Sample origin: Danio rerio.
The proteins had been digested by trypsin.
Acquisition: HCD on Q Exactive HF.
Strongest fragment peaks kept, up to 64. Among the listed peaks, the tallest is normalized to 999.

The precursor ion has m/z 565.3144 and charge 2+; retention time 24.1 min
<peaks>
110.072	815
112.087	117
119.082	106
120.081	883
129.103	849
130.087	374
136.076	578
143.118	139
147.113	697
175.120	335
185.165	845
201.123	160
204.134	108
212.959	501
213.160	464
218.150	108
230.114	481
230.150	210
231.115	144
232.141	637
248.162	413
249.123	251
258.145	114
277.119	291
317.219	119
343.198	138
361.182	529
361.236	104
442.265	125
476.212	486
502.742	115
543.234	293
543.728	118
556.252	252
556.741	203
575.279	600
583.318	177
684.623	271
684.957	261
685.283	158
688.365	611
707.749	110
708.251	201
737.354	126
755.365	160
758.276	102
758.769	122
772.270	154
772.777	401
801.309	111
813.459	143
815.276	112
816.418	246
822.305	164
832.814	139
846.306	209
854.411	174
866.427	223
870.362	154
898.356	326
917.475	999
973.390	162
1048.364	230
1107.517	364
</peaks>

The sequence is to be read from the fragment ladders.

With m/z 565.3144 and charge 2+, the precursor has a neutral mass of 1128.614 Da.

With water plus a proton (19.018) as the starting point, the y ladder from the C-terminus reads:
y1 175.120: +156.102 = R
y2 232.141: +57.021 = G
y3 361.182: +129.041 = E
y4 476.212: +115.030 = tentatively D
y5 575.279: +99.067 = V
y6 688.365: +113.086 = L/I
y7 816.418: +128.053 = Q
y8 917.475: +101.057 = T
From the final y ion to the whole peptide (MH+): 212.15 = a mass that would fit L/I + V

The b ladder begins at 1.007 (a proton) and is read from the N-terminus:
b2 213.160: +212.153 = a mass that would fit L/I + V
b4 442.265: +229.105 = a mass that would fit Q + T

These singly charged ions give only part of the sequence: <gap 212.153>TQLV<gap 115.030>EGR. Mass does not tell L from I, so L stands for either.

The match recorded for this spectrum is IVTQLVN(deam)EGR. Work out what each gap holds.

IV weighs 212.152, for the gap of 212.153.
N(deam) weighs 115.027, for the gap of 115.030.
Whole peptide: calculated 1128.614 Da, measured 1128.614.

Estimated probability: 0.99
Explained peaks: y8 917.475, a2 185.165, y2 232.141, y6 688.365, y5 575.279, y3 361.182, y4 476.212, b2 213.160, y1 175.120, y7 816.418, int TQL 343.198, b4 442.265, immonium R-17 112.087